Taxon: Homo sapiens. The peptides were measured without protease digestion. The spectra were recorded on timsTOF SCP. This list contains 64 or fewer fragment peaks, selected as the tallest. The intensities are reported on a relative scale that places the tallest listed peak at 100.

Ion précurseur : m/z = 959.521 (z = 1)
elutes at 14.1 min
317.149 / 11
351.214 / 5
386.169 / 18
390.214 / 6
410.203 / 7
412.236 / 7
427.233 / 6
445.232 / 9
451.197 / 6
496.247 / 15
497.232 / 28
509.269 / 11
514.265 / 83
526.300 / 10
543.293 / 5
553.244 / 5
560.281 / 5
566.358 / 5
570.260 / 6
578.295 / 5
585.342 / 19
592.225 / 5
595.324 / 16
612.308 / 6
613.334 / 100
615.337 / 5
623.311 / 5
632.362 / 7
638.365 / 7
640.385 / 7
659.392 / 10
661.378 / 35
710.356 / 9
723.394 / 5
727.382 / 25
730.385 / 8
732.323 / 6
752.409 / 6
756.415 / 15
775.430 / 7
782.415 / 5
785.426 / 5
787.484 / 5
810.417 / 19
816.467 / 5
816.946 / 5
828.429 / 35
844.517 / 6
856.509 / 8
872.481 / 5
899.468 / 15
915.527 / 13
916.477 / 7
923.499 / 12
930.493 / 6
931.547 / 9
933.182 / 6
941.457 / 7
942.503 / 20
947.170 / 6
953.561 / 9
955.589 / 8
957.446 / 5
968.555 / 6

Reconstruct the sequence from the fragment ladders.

Precursor m/z 959.521 at 1+ works out to 958.514 Da neutral mass.

The y series is read from the C-terminus and starts from water plus a proton (19.018):
y? 661.378: +642.360 = an open gap
y? 775.430: +114.052 = N
y? 872.481: +97.051 = P
Difference between MH+ and the last y ion: 87.04 = S

b ions read from the N-terminal end; the starting point is a proton (1.007):
b? 386.169: +385.162 = an open gap
b? 514.265: +128.096 = K
b? 613.334: +99.069 = V
b? 727.382: +114.048 = N
b? 828.429: +101.047 = T
MH+ less water exceeds the last b ion by 113.08, corresponding to L/I

From b 386.169, y 661.378 and the neutral mass: 87.02 = S

The peptide SPNSKVNTL is the match, with a theoretical mass of 958.508 Da. The masses do not tell L from I, so that choice is not read from the ladders.

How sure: 99%
Peak annotations: 386.169 -> b4, 427.233 -> int. PNSK, 496.247 -> b5-H2O, 497.232 -> b5-NH3, 514.265 -> b5, 526.300 -> int. PNSKV, 585.342 -> a6, 595.324 -> b6-H2O, 613.334 -> b6, 661.378 -> y6, 710.356 -> b7-NH3, 727.382 -> b7, 775.430 -> y7, 810.417 -> b8-H2O, 828.429 -> b8, 872.481 -> y8, 942.503 -> p-NH3